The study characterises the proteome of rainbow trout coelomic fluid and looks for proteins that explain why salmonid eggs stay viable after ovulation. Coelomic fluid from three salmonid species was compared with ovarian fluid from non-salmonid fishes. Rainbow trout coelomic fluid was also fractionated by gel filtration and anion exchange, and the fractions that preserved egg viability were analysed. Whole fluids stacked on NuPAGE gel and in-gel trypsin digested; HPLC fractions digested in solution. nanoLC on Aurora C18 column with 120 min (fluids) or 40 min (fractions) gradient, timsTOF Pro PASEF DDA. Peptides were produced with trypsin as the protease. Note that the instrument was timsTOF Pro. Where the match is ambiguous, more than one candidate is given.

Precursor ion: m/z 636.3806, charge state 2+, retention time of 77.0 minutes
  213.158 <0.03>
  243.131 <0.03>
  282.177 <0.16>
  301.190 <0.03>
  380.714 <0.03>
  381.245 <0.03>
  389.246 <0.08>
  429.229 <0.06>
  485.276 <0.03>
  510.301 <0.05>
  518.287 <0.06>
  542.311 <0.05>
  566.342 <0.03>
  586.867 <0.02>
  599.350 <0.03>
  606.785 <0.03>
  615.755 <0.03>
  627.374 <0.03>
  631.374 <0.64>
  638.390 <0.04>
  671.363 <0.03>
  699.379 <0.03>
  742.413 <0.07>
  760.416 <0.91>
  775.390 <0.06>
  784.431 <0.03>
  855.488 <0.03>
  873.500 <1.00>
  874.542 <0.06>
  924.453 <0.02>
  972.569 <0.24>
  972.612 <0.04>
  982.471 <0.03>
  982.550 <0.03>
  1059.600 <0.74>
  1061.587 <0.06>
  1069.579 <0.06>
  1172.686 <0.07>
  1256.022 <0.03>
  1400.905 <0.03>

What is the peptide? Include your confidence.
VLSVLEIELTR [99%]

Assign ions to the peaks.
213.158: b2, 243.131: int. LE, 282.177: b3-18, 380.714: y6(2+), 381.245: b4-18, 389.246: y3, 429.229: int. SVLE, 518.287: y4, 627.374: precursor-18(2+), 631.374: y5, 742.413: y6-18, 760.416: y6, 855.488: y7-18, 873.500: y7, 972.569: y8, 1059.600: y9, 1172.686: y10